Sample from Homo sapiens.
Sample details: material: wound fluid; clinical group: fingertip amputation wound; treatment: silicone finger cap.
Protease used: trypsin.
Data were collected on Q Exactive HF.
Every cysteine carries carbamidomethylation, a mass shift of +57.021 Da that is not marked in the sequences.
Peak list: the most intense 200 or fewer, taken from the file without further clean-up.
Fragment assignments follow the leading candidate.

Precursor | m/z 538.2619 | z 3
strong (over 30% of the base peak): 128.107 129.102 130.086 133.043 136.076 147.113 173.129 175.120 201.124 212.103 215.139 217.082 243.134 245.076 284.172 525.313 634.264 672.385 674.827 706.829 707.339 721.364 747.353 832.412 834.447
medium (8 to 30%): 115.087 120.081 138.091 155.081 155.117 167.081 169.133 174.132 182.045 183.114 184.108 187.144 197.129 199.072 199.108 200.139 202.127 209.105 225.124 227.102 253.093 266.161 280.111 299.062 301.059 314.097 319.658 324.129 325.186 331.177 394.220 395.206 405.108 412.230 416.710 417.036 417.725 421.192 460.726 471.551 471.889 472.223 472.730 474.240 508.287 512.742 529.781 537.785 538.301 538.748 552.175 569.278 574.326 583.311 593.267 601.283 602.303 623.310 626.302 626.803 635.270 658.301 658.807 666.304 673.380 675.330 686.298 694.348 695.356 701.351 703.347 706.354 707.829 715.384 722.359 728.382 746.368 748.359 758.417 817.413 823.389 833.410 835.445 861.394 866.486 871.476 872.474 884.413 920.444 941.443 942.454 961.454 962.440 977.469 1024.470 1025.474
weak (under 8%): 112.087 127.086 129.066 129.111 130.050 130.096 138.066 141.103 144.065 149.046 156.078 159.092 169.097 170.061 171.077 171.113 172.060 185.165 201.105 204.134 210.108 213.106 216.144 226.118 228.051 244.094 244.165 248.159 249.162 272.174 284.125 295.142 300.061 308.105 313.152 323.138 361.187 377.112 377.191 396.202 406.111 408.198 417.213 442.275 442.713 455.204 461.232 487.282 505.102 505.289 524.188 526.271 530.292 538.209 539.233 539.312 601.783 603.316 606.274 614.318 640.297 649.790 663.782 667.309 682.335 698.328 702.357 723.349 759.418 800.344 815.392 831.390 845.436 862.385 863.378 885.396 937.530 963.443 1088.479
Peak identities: a2 (173.129), b2 (201.124), y5 (634.264), y6 (747.353), immonium C(cam) (133.043), b5 (525.313), y12(2+) (706.829), y12-64(2+) (674.827), y1 (175.120), y11(2+) (658.301), y4 (474.240), y10(2+) (601.283), y8 (941.443), PNLM[+15.9949] internal (472.223), y12-64(2+)+i (675.330), y11-64(2+) (626.302), y10-64(2+) (569.278), PNL internal (325.186), PNLM[+15.9949]GH internal (666.304), y7 (884.413), y9-64 (1024.470), y11(2+)+i (658.807), y6+i (748.359), y8+i (942.454), y9-64+i (1025.474), a2+i (174.132), y5+i (635.270), y12(3+)+i (471.889), b2-18 (183.114), y12(3+) (471.551), y11-64(2+)+i (626.803), b2+i (202.127), y12-17(2+) (698.328), y10(2+)+i (601.783), PNLM[+15.9949]GH internal+i (667.309), y11-17(2+) (649.790), LM[+15.9949]GH internal (455.204), y7(2+) (442.713), y9 (1088.479), TPN-18 internal (295.142), immonium R-17 (112.087), TPN internal (313.152)
Best match: VTPNLM[+15.9949]GHLCGNQR, high
PTMs: oxidation on M6; Elemental formula: C65H109N23O21S2; Precursor mass error: +1.8 ppm; From protein: Extracellular matrix protein 1 (ECM1, Q16610); Residues: 417-430; Taxon: Homo sapiens; Stretches of unproven order: V1-T2, G11-Q13